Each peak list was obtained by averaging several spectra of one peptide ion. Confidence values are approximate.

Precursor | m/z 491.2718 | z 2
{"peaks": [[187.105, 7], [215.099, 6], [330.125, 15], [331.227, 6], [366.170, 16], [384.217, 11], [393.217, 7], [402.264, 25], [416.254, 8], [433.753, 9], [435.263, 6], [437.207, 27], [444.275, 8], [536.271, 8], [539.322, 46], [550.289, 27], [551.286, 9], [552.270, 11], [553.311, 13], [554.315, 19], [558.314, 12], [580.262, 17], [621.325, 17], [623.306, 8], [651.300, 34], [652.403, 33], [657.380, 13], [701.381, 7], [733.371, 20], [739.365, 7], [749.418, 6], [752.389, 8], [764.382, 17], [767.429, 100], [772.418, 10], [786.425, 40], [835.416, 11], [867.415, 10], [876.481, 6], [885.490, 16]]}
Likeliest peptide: DVDLHALAK
Posterior probability: 0.99
PTMs: none
Calculated monoisotopic mass: 980.5291 Da
Share of listed intensity explained: 62%
Bond coverage: 8 of 8
Peak annotations: [(331.227, "y3"), (402.264, "y4"), (539.322, "y5"), (652.403, "y6"), (767.429, "y7"), (384.217, "y7^2"), (433.753, "y8^2"), (215.099, "b2"), (330.125, "b3"), (580.262, "b5"), (651.300, "b6"), (764.382, "b7"), (835.416, "b8"), (749.418, "y7-18"), (187.105, "a2"), (552.270, "a5"), (623.306, "a6"), (366.170, "internal-DLH"), (393.217, "internal-HALA"), (435.263, "internal-LHAL"), (437.207, "internal-DLHA")]

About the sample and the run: Sampled organism(s): Zea mays. Note that fragmentation was by CID.